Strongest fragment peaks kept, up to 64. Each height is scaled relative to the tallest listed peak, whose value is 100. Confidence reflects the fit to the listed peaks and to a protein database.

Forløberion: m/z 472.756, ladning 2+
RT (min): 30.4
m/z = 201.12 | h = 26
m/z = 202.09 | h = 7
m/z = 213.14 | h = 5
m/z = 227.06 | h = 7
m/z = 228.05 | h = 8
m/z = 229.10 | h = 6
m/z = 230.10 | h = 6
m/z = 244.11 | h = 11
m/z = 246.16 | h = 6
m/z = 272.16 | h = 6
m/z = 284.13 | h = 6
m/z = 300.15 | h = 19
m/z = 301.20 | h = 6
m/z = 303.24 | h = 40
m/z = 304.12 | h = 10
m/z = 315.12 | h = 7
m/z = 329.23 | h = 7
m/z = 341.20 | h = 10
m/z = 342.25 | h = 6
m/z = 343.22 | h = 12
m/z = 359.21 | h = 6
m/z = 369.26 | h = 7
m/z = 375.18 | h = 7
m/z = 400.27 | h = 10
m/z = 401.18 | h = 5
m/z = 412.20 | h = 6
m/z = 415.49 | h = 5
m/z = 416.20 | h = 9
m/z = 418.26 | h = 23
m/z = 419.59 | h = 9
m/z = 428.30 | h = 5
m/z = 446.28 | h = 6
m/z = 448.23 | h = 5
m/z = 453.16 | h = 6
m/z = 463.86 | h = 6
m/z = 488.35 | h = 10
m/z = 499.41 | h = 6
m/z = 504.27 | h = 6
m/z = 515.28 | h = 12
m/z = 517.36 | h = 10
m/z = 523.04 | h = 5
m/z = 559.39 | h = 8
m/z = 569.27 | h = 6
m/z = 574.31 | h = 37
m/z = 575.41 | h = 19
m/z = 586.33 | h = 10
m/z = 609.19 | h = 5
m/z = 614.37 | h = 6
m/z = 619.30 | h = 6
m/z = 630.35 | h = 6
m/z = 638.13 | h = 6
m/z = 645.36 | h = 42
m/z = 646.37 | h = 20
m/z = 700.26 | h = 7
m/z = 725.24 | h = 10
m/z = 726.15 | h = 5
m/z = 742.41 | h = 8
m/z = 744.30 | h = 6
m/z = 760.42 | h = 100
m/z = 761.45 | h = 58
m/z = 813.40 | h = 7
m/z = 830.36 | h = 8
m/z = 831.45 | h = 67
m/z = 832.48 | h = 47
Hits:
* LADAGVDGVK (0.99)
Chemical formula: C40H69N11O15
Calculated mass: 943.4975 Da
Matched intensity: 56%
Bond coverage: 8 of 9
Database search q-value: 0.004
Annotated peaks:
m/z = 201.12 | h = 26 | id = ?
m/z = 202.09 | h = 7 | id = ?
m/z = 213.14 | h = 5 | id = ?
m/z = 227.06 | h = 7 | id = ?
m/z = 228.05 | h = 8 | id = ?
m/z = 229.10 | h = 6 | id = ?
m/z = 230.10 | h = 6 | id = ?
m/z = 244.11 | h = 11 | id = ?
m/z = 246.16 | h = 6 | id = y2
m/z = 272.16 | h = 6 | id = a3
m/z = 284.13 | h = 6 | id = ?
m/z = 300.15 | h = 19 | id = b3
m/z = 301.20 | h = 6 | id = ?
m/z = 303.24 | h = 40 | id = y3
m/z = 304.12 | h = 10 | id = ?
m/z = 315.12 | h = 7 | id = ?
m/z = 329.23 | h = 7 | id = ?
m/z = 341.20 | h = 10 | id = ?
m/z = 342.25 | h = 6 | id = ?
m/z = 343.22 | h = 12 | id = a4
m/z = 359.21 | h = 6 | id = ?
m/z = 369.26 | h = 7 | id = ?
m/z = 375.18 | h = 7 | id = ?
m/z = 400.27 | h = 10 | id = y4-H2O or a5
m/z = 401.18 | h = 5 | id = ?
m/z = 412.20 | h = 6 | id = ?
m/z = 415.49 | h = 5 | id = ?
m/z = 416.20 | h = 9 | id = y9++
m/z = 418.26 | h = 23 | id = y4
m/z = 419.59 | h = 9 | id = ?
m/z = 428.30 | h = 5 | id = b5
m/z = 446.28 | h = 6 | id = ?
m/z = 448.23 | h = 5 | id = ?
m/z = 453.16 | h = 6 | id = ?
m/z = 463.86 | h = 6 | id = ?
m/z = 488.35 | h = 10 | id = ?
m/z = 499.41 | h = 6 | id = ?
m/z = 504.27 | h = 6 | id = ?
m/z = 515.28 | h = 12 | id = ?
m/z = 517.36 | h = 10 | id = y5
m/z = 523.04 | h = 5 | id = ?
m/z = 559.39 | h = 8 | id = ?
m/z = 569.27 | h = 6 | id = ?
m/z = 574.31 | h = 37 | id = y6
m/z = 575.41 | h = 19 | id = ?
m/z = 586.33 | h = 10 | id = ?
m/z = 609.19 | h = 5 | id = ?
m/z = 614.37 | h = 6 | id = a7
m/z = 619.30 | h = 6 | id = ?
m/z = 630.35 | h = 6 | id = ?
m/z = 638.13 | h = 6 | id = ?
m/z = 645.36 | h = 42 | id = y7
m/z = 646.37 | h = 20 | id = y7 isotope
m/z = 700.26 | h = 7 | id = ?
m/z = 725.24 | h = 10 | id = ?
m/z = 726.15 | h = 5 | id = ?
m/z = 742.41 | h = 8 | id = y8-H2O
m/z = 744.30 | h = 6 | id = ?
m/z = 760.42 | h = 100 | id = y8
m/z = 761.45 | h = 58 | id = y8 isotope
m/z = 813.40 | h = 7 | id = y9-H2O
m/z = 830.36 | h = 8 | id = ?
m/z = 831.45 | h = 67 | id = y9
m/z = 832.48 | h = 47 | id = ?

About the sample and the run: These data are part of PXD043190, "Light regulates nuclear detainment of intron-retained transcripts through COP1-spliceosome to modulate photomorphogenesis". organism=Arabidopsis thaliana. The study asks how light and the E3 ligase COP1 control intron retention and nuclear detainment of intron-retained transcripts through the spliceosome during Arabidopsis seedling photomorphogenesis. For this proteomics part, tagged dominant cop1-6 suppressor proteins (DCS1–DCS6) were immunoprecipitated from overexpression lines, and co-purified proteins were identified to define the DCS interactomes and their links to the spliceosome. Recorded for this sample: genotype: DCS5 overexpression (YFP tag); treatment: immunoprecipitation bait DCS5 (YFP tag). Enzyme: trypsin. Fragmentation was carried out by HCD, with Orbitrap Fusion as the instrument. Fragments were measured at unit resolution, so match them within 0.5 m/z.